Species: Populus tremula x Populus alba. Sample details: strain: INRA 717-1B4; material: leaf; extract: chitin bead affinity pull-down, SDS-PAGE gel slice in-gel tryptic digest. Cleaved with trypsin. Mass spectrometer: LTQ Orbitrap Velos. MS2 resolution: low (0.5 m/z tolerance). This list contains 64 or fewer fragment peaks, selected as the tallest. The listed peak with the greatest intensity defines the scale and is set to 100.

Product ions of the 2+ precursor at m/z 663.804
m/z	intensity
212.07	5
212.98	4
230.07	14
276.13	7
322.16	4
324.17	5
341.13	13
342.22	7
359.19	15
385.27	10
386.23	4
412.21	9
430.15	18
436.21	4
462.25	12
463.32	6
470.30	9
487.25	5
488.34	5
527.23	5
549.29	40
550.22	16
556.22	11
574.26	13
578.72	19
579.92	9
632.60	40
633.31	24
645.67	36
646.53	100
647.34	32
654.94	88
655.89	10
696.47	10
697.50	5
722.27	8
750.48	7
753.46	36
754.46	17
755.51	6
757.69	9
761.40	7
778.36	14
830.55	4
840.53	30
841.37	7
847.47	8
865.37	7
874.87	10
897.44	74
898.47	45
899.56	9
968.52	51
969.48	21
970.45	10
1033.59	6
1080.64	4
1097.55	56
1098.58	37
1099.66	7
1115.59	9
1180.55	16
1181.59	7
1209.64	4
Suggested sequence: [Carbamidomethyl]-ATEAGSGFSWEK 55%
Precursor neutral mass: 1325.593 Da
Fragment annotation:
- y2, 276.13
- y3, 462.25
- y4, 549.29
- y5, 696.47
- y6, 753.46
- y7, 840.53
- y8, 897.44
- y9, 968.52
- y10, 1097.55
- b2, 230.07
- b3, 359.19
- b4, 430.15
- b5, 487.25
- b6, 574.26
- b8, 778.36
- b9, 865.37
- b11, 1180.55
- y10-NH3, 1080.64
- b2-H2O, 212.07
- b3-H2O, 341.13
- b4-H2O, 412.21
- b6-H2O, 556.22
- b9-H2O, 847.47
- b10-H2O, 1033.59
- precursor-H2O 2+, 654.94
- y4 isotope, 550.22
- y5 isotope, 697.50
- y6 isotope, 754.46
- y7 isotope, 841.37
- y8 isotope, 898.47
- y9 isotope, 969.48
- y10 isotope, 1098.58